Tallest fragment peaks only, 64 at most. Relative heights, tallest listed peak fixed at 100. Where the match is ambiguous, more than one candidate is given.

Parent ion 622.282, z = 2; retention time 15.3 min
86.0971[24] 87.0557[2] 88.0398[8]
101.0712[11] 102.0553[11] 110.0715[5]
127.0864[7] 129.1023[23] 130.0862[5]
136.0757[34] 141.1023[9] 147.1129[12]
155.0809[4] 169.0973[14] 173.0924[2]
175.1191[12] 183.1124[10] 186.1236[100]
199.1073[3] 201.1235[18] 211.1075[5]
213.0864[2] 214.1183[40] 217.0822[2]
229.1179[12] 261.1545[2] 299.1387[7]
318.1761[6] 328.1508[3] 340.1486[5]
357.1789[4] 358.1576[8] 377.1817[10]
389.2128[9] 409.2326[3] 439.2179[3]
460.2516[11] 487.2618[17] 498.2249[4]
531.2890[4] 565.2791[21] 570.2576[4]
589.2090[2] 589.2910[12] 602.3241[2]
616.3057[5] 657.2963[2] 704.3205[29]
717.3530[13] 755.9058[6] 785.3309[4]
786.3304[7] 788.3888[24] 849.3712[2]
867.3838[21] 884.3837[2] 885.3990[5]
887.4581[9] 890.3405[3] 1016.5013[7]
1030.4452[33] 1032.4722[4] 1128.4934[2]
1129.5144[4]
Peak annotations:
a1+ 87.0557
E immonium 102.0553
y1-H2O+ 129.1023
y1-NH3+ 130.0862
Y immonium 136.0757
y1+ 147.1129
a2+ 186.1236
b2+ 214.1183
y2+ 261.1545
y3+ 318.1761
b3+ 377.1817
y4+ 389.2128
y5+ 460.2516
y6+ 589.2910
y7+ 704.3205
y8-H2O+ 849.3712
y8+ 867.3838
y9+ 1030.4452
y10+ 1129.5144
Top candidate: NVYYN(+0.98)EAAGNK, high, 99%
Chemical formula: C54H78N14O20; Share of listed intensity explained: 53%; Cleavages seen: 10 of 10; Protein match: Tubulin beta-2A chain (TUBB2A, Q13885); Position in protein: 48-58; Precursor neutral mass: 1242.549 Da; Residues the ladder does not order: none

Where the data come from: The origin of the sample is Homo sapiens. Recorded for this sample: run type: fraction series; strain: MHCC97H; material: cells; health: hepatocellular carcinoma; method: Q Exactive, data-dependent LC-MS/MS; fraction: fraction 14. Fragmentation technique: HCD.